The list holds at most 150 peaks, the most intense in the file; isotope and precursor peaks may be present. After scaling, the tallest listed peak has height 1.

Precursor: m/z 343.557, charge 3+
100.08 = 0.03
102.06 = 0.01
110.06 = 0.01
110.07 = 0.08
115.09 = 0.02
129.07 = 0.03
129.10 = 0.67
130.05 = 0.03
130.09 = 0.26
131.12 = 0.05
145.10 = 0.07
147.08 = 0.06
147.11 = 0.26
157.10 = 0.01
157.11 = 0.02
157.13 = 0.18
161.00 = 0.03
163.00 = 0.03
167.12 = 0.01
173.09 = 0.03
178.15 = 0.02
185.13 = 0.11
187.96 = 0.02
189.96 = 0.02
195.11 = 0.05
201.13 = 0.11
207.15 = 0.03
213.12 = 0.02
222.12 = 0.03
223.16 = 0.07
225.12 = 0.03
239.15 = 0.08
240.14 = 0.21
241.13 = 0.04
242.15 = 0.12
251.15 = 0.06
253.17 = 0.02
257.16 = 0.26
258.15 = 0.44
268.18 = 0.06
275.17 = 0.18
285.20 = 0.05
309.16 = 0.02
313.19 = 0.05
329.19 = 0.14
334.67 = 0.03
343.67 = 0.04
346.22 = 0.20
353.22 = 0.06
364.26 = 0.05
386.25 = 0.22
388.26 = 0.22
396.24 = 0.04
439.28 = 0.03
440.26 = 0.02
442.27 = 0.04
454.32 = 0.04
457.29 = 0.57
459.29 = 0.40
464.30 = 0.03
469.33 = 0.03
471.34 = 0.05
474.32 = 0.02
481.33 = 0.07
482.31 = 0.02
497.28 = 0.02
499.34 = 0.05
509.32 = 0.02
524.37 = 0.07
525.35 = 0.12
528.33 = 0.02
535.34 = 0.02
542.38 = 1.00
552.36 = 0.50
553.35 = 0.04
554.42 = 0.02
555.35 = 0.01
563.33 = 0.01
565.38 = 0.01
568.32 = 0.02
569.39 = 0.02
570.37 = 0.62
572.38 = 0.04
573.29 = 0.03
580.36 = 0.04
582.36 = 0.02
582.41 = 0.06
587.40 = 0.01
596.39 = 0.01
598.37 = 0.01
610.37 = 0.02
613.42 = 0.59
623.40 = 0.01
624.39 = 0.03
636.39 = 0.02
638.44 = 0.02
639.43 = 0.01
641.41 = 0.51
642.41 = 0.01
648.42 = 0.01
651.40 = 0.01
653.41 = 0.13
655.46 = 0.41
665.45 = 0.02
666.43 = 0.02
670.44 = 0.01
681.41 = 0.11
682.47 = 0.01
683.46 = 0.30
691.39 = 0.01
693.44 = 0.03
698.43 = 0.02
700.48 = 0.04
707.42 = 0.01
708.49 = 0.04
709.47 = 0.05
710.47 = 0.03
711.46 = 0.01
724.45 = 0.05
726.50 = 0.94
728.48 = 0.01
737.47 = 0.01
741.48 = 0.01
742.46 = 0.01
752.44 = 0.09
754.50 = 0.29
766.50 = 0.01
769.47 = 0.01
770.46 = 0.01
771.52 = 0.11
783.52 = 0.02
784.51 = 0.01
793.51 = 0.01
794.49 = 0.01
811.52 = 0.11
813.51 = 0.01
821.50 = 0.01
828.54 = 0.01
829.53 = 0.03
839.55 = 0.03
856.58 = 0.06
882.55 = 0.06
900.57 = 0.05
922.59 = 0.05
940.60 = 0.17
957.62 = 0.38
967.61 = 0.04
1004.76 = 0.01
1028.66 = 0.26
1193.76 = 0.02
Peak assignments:
m/z 147.11: y1 +K
m/z 275.17: y2 +Q
m/z 388.26: y3 +L
m/z 459.29: y4 +A
m/z 572.38: y5 +L
m/z 856.58: y7 +RK
m/z 957.62: y8 +T
m/z 173.09: b2 +AT
m/z 329.19: b3 +R
m/z 457.29: b4 +K
m/z 570.37: b5 +L
m/z 641.41: b6 +A
m/z 754.50: b7 +L
m/z 882.55: b8 +Q
m/z 129.10: y1-H2O
m/z 130.09: y1-NH3
m/z 257.16: y2-H2O
m/z 258.15: y2-NH3
m/z 442.27: y4-NH3
m/z 555.35: y5-NH3
m/z 839.55: y7-NH3
m/z 940.60: y8-NH3
m/z 439.28: b4-H2O
m/z 440.26: b4-NH3
m/z 552.36: b5-H2O
m/z 553.35: b5-NH3
m/z 623.40: b6-H2O
m/z 624.39: b6-NH3
m/z 737.47: b7-NH3
m/z 145.10: a2
m/z 542.38: a5
m/z 613.42: a6
m/z 726.50: a7
m/z 1028.66: prec
m/z 313.19: int. ALQ
m/z 386.25: int. TRK
m/z 469.33: int. RKLA
m/z 499.34: int. TRKL
m/z 642.41: b6 13C
ID: ATRKLALQK - near certain, 99%
PTMs: none; Molecular formula: C45H85N15O12; Calculated monoisotopic mass: 1027.6502 Da; Intensity explained: 66%; From protein: DnaJ homolog subfamily A member 1 (DNAJA1, P31689); Organism: Homo sapiens; Stretches of unproven order: none

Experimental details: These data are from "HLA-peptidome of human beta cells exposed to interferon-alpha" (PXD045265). Species of origin: Homo sapiens. HLA-I immunoprecipitation with W6/32 antibody, peptides eluted in 10% acetic acid, fractionated by RP-HPLC (odd/even pools), analysed on Ultimate 3000 RSLCnano with Fusion Lumos, C18 column, DDA, label-free. Recorded for this sample: strain: ECN90 beta-cell line; material: pancreatic beta cells; treatment: interferon-alpha; fraction: even HPLC fractions pool. No enzymatic digestion preceded the measurement of these peptides.